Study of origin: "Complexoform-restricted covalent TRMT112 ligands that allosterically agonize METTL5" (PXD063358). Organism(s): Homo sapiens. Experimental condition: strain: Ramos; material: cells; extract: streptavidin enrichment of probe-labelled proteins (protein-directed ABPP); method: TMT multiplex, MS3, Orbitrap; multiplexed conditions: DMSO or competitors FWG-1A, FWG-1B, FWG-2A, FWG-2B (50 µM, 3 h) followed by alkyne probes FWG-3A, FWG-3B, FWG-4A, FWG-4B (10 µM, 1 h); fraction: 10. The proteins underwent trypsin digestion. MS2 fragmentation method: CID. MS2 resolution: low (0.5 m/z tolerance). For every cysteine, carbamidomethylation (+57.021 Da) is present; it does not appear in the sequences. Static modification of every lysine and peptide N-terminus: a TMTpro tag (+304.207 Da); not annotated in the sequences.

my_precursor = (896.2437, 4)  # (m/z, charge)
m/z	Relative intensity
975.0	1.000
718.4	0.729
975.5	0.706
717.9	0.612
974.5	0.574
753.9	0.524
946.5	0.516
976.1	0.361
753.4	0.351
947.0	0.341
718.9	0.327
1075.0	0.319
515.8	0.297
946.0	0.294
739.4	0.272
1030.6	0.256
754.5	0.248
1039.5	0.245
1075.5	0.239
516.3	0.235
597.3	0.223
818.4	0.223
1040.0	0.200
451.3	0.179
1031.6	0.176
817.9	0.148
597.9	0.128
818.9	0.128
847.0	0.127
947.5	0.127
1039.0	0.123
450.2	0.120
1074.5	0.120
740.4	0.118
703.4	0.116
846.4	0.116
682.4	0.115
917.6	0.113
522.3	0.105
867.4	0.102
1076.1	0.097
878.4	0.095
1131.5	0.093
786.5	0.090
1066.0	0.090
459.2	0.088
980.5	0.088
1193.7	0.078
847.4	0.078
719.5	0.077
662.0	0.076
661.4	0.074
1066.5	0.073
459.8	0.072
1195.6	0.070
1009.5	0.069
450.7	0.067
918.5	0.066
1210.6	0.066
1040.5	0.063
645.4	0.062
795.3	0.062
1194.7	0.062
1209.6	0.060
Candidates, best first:
1. EVAVTLIYQLAEGPEVICAQILQGCAK: 99%
Monoisotopic mass: 3580.9494 Da
Precursor mass error: -1.0 ppm
Matched intensity: 34%
Source protein: Condensin complex subunit 1 (NCAPD2, Q15021)
Precursor neutral mass: 3580.946 Da
Peaks accounted for: 975.0 [y15++]; 946.5 [y14++]; 1075.0 [y17++]; 739.4 [y4+]; 1030.6 [b7+]; 1039.5 [y16++]; 1075.5 [y7-H2O+]; 451.3 [y1+]; 1031.6 [b7+ isotope]; 847.0 [b13++]; 740.4 [y4+ isotope]; 703.4 [b4+]; 682.4 [y3+]; 917.6 [b6+]; 522.3 [y2+]; 867.4 [y5+]; 1131.5 [y18++]; 786.5 [b5-H2O+]; 980.5 [y6+]; 1193.7 [b8+]; 918.5 [b6+ isotope]; 1194.7 [b8+ isotope]